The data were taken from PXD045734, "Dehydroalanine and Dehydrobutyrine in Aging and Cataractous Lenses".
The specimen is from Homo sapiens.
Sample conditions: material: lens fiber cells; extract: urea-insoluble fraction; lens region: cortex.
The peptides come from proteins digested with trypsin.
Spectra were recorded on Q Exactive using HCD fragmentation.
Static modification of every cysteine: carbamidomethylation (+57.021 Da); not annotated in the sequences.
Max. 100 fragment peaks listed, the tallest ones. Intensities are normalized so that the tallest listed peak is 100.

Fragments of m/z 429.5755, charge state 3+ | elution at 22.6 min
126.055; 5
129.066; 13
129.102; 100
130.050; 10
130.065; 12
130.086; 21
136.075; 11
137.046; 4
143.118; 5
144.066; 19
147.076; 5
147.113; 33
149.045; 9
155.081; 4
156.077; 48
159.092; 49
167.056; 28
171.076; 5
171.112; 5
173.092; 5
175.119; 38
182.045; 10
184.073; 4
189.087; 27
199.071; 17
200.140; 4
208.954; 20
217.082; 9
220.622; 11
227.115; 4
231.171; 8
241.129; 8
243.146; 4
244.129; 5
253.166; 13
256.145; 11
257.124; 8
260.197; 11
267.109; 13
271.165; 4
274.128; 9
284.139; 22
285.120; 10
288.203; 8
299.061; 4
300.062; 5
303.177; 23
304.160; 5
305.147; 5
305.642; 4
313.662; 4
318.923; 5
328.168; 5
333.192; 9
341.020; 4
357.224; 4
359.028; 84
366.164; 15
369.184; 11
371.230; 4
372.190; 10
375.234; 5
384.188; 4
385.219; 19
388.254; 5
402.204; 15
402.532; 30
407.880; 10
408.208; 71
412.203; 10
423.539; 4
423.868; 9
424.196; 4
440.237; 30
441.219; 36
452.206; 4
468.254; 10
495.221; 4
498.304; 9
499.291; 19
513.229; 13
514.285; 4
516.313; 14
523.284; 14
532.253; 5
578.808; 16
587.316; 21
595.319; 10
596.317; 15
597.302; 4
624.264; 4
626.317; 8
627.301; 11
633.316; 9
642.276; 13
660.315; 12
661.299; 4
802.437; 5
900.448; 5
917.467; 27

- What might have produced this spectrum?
  #1 LGAKDNTAQQIK	99%

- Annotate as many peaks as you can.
  y1 = 147.11, y2 = 260.20, y3 = 388.25, y4 = 516.31, y7 = 802.44, y8 = 917.47, y9++ = 523.28, y11++ = 587.32, b2 = 171.11, y1-H2O = 129.10, y1-NH3 = 130.09, y3-NH3 = 371.23, y4-H2O = 498.30, y4-NH3 = 499.29, y8-NH3 = 900.45, y9-H2O++ = 514.29, a2 = 143.12

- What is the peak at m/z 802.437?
  For m/z 802.437, the assignment is y7: the last 7 residues (NTAQQIK), charge 1+.